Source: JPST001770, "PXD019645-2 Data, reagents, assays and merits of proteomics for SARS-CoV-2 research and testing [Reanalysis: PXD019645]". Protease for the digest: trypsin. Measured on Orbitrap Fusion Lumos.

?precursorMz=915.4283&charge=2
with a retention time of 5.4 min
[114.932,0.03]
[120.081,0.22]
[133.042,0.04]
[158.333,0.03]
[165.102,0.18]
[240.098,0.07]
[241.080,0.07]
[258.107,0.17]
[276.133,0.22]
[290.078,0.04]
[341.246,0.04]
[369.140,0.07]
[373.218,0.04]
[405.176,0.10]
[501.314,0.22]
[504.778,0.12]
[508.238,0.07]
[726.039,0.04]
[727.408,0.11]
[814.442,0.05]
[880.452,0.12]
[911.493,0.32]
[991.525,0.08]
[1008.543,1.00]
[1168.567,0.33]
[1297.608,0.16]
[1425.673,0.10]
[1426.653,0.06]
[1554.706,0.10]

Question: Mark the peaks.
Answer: 120.081: immonium F, 133.042: immonium C(cam), 240.098: int QE-H2O, 258.107: int QE, 276.133: b2, 290.078: int EC(+57.02), 405.176: b3, 501.314: y4, 504.778: y9²⁺, 508.238: int PPSPE, 727.408: y6, 814.442: y7, 911.493: y8, 991.525: y9-NH3, 1008.543: y9, 1168.567: y10, 1297.608: y11, 1425.673: y12, 1554.706: y13

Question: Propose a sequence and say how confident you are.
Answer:
* FQEQEC(+57.02)PPSPEPTRK | 99%